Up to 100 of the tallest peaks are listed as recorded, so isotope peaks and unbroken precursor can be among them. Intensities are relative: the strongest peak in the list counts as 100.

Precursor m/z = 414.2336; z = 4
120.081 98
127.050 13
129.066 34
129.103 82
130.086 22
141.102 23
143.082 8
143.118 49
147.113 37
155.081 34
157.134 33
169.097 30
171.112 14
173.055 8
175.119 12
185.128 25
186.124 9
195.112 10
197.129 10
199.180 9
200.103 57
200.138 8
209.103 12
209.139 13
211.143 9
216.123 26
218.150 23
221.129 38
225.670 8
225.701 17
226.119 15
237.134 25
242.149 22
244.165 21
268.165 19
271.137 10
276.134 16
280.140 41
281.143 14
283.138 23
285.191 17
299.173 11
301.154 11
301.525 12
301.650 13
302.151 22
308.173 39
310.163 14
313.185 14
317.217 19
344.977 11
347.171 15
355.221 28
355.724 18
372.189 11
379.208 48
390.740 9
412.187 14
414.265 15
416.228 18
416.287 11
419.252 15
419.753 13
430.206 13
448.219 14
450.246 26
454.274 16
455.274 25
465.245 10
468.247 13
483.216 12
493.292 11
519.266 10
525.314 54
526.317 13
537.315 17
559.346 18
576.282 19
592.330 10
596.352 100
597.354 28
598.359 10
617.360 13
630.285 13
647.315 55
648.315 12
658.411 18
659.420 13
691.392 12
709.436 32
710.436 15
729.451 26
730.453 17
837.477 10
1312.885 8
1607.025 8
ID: GDKFQAVAGALAAHVAK
Chance of being right: 0.99
Mods: none | Chemical formula: C74H120N22O21 | Calculated mass: 1652.8998 Da | Matched intensity: 52% | Backbone bonds with an ion: 14 of 16 | Observed mass: 1652.905 Da | Stretches of unproven order: G1-D2, V7-A8
Peaks accounted for: 596.352 [y6], 120.081 [imm. F], 129.103 [y1-H2O], 200.103 [AGA internal], 647.315 [b6], 525.314 [y5], 379.208 [AAHV internal], 280.140 [AAH internal], 308.173 [AHV internal], 147.113 [y1], 709.436 [y7], 597.354 [y6 iso1], 355.221 [y7^2], 218.150 [y2], 283.138 [b3-H2O], 130.086 [y1-NH3], 242.149 [AVA internal], 576.282 [b5], 317.217 [y3], 355.724 [y7^2 iso1], 454.274 [y4], 710.436 [y7 iso1], 347.171 [FQA internal], 419.252 [y9^2], 313.185 [AGAL internal], 281.143 [AAH internal iso1], 448.219 [b4], 630.285 [b6-NH3], 526.317 [y5 iso1], 430.206 [b4-H2O], 419.753 [y9^2 iso1], 648.315 [b6 iso1], 301.154 [b3], 299.173 [QAV internal], 598.359 [y6 iso2], 390.740 [y8^2], 200.138 [y2-H2O], 173.055 [b2]

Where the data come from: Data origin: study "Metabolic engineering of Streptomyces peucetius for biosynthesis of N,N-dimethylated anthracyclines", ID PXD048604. Species: Streptomyces peucetius subsp. caesius. The enzyme used for digestion was trypsin. Precursors were fragmented using HCD; instrument: Q Exactive HF.